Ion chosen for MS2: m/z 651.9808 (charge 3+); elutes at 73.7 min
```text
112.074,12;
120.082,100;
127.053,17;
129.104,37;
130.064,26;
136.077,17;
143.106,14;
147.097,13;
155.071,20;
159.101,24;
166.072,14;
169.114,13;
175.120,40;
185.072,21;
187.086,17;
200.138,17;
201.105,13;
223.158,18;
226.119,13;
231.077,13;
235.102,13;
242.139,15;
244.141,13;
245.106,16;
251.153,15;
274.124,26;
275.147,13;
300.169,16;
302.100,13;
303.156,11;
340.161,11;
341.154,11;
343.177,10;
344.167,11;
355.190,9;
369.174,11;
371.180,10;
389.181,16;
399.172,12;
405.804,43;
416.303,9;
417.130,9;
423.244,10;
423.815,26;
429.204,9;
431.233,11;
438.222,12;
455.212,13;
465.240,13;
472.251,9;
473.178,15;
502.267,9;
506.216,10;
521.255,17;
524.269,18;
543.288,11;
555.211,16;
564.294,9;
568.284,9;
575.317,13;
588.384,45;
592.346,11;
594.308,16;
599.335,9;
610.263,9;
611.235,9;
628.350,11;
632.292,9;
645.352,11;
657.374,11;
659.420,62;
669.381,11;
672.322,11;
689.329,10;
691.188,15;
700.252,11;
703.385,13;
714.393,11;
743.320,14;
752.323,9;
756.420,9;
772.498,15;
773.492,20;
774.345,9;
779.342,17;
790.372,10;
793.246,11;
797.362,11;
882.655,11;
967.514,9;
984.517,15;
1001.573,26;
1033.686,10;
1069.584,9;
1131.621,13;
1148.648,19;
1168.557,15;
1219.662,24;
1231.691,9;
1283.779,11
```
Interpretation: GNFDDDAAFDNLAATLKR
Confidence: high
Other contenders: none close
Formula: C84H128N24O30
Calculated mass: 1952.9228 Da
Share of listed intensity explained: 26%
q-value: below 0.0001
Protein: Glucose-6-phosphate 1-dehydrogenase (zwf, Q8NQ63)
Residues whose order the peaks leave open: G1-D5, D6-A7, D10-N11, A14-T15, L16-K17
Matched peaks:
  120.08 imm F
  175.12 y(1)
  200.14 y(3)-NH3^2
  302.10 DDA internal
  416.30 y(3)
  417.13 DDDA internal
  588.38 y(5)
  659.42 y(6)
  703.39 y(13)^2
  772.50 y(7)
  1001.57 y(9)
  1131.62 y(10)-NH3
  1148.65 y(10)
  1219.66 y(11)

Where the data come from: Origin (species): Corynebacterium glutamicum ATCC 13032. Sample details: strain: ATCC 13032; genotype: wild type; material: cells; medium: glucose minimal medium; time: late exponential phase; treatment: regular iron; dose: 36 µM iron. Proteins were proteolysed with trypsin. The mass spectrometer used for acquisition was TripleTOF 6600.